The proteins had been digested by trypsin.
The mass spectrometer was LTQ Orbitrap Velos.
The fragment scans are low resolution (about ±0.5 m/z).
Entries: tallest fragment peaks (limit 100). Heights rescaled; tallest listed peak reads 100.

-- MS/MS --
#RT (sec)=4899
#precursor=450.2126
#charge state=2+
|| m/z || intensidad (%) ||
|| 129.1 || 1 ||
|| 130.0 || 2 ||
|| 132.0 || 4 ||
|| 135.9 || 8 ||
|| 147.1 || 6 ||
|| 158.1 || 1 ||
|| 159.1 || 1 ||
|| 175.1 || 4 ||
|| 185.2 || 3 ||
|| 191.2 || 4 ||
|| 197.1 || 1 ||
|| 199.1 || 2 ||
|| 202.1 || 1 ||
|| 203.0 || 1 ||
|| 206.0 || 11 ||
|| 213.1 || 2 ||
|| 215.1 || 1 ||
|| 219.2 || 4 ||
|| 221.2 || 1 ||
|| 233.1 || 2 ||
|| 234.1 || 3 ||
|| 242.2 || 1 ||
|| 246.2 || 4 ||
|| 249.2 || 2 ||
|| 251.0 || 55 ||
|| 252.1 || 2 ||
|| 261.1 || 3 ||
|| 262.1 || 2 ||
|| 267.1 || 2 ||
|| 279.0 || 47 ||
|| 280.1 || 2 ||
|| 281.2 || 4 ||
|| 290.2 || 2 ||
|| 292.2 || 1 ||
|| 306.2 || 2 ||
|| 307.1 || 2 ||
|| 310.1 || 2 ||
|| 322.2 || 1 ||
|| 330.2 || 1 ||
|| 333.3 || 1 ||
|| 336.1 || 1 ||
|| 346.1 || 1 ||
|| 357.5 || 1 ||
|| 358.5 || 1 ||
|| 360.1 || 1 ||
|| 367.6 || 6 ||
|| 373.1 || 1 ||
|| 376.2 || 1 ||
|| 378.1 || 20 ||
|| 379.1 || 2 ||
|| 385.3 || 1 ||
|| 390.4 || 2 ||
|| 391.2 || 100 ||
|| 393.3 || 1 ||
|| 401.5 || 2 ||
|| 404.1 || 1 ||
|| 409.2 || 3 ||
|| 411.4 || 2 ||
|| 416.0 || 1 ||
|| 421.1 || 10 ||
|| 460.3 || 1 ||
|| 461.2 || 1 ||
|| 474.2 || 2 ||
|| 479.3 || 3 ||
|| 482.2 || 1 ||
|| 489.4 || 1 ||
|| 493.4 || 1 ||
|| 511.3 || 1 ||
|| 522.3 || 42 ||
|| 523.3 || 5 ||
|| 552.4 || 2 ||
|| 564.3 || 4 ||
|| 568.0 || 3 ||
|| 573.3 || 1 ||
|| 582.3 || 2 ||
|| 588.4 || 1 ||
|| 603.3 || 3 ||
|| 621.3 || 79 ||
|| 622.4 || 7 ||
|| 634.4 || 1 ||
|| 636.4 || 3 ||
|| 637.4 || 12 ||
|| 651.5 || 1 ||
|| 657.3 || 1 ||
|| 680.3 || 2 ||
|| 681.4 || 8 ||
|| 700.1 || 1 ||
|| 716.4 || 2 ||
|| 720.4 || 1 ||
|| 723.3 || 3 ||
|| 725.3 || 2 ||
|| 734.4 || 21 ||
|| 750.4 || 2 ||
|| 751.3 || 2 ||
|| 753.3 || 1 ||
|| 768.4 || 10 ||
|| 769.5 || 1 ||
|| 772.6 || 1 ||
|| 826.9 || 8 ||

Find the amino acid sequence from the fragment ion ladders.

The precursor at m/z 450.2126 with charge 2+ has a neutral mass of 898.411 Da.

Reading the y ions from the C-terminus, with water plus a proton (19.018) as the start:
y1 175.1: +156.1 = R
y3 421.1: +246.0 = a gap that fits D + M, or F + V, or M(+15.99) + V (order open)
y4 522.3: +101.2 = T
y5 621.3: +99.0 = V
y6 768.4: +147.1 = F
Delta mass, final y ion to intact peptide (MH+): 131.0 = M

b series, reading in from the N-terminus, initial value a proton (1.007):
b2 279.0: +278.0 = a gap that fits D + Y, or F + M, or M + M(+15.99) (order open)
b3 378.1: +99.1 = V
b4 479.3: +101.2 = T
From the last b ion to the whole peptide (MH+ - H2O): 402.1 = an unresolved gap

What the steps support is MFVT<246.0>R; they leave the rest open.

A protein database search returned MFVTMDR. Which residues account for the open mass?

246.0: MD, 246.067 by calculation
Total: 898.404 Da calculated, 898.411 Da from the precursor.

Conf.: confident, 99%
Annotation:
ion	m/z
y1	175.1
a2	251.0
b2-H2O	261.1
b2	279.0
b3	378.1
b3 isotope	379.1
y3	421.1
b4	479.3
y4	522.3
y4 isotope	523.3
y5-H2O	603.3
y5	621.3
y5 isotope	622.4
y6-NH3	751.3
y6	768.4
y6 isotope	769.5